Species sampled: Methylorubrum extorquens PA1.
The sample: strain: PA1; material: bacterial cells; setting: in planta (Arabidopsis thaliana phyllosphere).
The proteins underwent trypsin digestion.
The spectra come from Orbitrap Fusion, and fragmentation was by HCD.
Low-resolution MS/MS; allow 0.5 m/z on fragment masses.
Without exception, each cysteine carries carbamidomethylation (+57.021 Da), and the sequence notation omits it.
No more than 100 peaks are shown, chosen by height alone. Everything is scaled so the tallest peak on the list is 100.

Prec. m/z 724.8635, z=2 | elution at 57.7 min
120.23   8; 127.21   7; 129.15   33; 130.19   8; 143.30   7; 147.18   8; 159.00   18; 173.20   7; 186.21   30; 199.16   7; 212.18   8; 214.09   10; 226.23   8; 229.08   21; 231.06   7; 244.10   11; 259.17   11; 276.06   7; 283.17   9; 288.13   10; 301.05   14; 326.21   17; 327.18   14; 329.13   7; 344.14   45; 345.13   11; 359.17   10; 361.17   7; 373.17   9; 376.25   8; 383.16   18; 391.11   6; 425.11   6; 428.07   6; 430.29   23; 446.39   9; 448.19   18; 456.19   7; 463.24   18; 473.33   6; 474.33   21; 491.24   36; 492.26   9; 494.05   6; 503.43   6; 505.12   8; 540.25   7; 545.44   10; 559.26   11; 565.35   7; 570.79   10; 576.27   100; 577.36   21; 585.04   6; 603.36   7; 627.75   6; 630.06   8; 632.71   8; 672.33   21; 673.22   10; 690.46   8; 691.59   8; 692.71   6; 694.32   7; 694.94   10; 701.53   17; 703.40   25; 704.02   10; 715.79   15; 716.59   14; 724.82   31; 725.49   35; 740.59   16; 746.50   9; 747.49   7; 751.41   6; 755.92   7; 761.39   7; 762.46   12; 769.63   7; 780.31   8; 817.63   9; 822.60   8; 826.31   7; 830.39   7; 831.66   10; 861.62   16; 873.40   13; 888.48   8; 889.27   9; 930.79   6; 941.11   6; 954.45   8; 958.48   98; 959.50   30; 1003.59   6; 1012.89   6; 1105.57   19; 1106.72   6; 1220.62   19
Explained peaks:
m/z 147.18: y1 +K
m/z 576.27: y5
m/z 762.46: y7 +AD
m/z 958.48: y9 +PV
m/z 1105.57: y10 +F
m/z 1220.62: y11 +D
m/z 229.08: b2 +(carb)-GK
m/z 344.14: b3 +D
m/z 491.24: b4 +F
m/z 873.40: b8
m/z 129.15: y1-H2O
m/z 559.26: y5-NH3
m/z 212.18: b2-NH3
m/z 326.21: b3-H2O
m/z 473.33: b4-H2O
m/z 463.24: a4
m/z 715.79: prec-H2O++
m/z 120.23: Imm-F
m/z 492.26: b4 isotope
m/z 577.36: y5 isotope
m/z 959.50: y9 isotope
m/z 1106.72: y10 isotope
Interpretation: (carb)-GKDFPVADPNFAK
How sure: fairly high, 90%
Next best: none
Modifications: carbamylation on the N-terminus | Calculated monoisotopic mass: 1447.7096 Da | Precursor mass error: +2.0 ppm | Cleavages seen: 6 of 12 | Protein match: MFS transporter (BK022_01550, A0A1S1P8S3) | Residues the ladder does not order: G1-K2, P5-V6, A7-D8, P9-A12